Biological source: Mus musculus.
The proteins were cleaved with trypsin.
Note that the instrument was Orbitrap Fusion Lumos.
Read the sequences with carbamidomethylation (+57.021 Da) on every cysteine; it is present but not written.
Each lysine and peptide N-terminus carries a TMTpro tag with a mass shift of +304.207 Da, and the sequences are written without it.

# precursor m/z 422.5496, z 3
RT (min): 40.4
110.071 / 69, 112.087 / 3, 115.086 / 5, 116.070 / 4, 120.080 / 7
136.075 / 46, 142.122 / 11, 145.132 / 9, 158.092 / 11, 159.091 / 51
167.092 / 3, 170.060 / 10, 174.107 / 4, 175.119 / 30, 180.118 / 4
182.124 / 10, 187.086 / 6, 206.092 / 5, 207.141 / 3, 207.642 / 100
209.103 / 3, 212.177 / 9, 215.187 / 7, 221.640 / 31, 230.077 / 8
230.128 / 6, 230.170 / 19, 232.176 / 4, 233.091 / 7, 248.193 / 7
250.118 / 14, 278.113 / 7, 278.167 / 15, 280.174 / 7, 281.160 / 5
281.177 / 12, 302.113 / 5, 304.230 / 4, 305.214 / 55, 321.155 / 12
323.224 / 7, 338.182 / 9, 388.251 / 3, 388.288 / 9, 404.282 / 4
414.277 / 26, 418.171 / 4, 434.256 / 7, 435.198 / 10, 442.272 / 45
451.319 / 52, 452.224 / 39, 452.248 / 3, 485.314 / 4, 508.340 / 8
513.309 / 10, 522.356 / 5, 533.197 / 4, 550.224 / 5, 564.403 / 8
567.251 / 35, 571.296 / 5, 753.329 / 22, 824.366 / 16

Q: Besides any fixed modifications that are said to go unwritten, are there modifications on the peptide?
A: None.

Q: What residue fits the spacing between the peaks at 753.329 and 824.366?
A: Measured gap 71.037 versus residue mass 71.037: a match to alanine (A).

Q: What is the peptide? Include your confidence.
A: HAWDNYR 99%

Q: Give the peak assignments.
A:
110.071: immonium H
112.087: immonium R-NH3
136.075: immonium Y
158.092: y1-NH3
159.091: immonium W
175.119: y1
221.640: b1²⁺
230.077: internal-DN
250.118: internal-NY-CO
278.113: internal-NY
302.113: internal-WD
305.214: tag ion
321.155: y2-NH3
338.182: y2
414.277: a1
435.198: y3-NH3
442.272: b1
452.224: y3
485.314: a2
513.309: b2
550.224: y4-NH3
567.251: y4
753.329: y5
824.366: y6

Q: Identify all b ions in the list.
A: b1 and b2.

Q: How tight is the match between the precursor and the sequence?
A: Theory gives m/z 422.5497; the error is then -0.3 ppm.